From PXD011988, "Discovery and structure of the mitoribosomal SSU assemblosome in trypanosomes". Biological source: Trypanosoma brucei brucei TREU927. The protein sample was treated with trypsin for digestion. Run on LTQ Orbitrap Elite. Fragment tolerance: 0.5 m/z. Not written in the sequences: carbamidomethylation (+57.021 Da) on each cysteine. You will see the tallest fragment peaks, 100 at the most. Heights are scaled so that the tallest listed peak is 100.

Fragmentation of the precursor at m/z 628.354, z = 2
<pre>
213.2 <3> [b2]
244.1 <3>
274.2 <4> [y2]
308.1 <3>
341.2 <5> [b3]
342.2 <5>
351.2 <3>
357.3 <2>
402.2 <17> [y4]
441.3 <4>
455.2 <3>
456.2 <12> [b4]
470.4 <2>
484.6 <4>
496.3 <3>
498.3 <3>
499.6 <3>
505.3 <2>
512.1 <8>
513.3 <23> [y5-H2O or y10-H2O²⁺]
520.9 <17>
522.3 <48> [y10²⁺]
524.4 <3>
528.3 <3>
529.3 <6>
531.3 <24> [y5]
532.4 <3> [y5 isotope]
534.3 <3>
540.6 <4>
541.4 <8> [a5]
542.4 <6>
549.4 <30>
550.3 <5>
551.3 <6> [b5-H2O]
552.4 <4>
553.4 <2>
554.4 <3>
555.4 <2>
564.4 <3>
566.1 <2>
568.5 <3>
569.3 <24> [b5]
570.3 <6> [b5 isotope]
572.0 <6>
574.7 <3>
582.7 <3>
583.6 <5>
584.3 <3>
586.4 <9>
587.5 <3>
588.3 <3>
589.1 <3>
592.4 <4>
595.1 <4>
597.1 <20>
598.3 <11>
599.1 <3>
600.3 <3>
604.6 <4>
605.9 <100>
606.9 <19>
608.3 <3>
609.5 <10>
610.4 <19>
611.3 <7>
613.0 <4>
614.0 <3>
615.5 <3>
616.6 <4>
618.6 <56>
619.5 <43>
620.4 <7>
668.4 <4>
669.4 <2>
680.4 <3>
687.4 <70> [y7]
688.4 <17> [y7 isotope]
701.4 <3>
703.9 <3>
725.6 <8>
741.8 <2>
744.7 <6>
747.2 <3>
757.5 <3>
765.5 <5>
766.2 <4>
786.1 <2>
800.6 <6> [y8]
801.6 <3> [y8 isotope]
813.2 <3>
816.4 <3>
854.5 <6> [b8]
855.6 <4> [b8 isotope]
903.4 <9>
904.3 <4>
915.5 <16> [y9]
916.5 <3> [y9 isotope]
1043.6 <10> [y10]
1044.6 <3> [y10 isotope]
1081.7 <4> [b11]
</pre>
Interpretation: LVQDIGVEGAVR
Reliability: 99%
Next best: nothing close
PTMs: none | Molecular formula: C54H94N16O18 | Calculated monoisotopic mass: 1254.6932 Da | Explained intensity: 36% | Bonds covered: 8 of 11 | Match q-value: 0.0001 | Protein: G domain-containing protein (Tb08.26A17.870, Q57XB3) | Position in protein: 122-133 | Order not shown by the fragments: L1-V2, G6-V7, G9-A10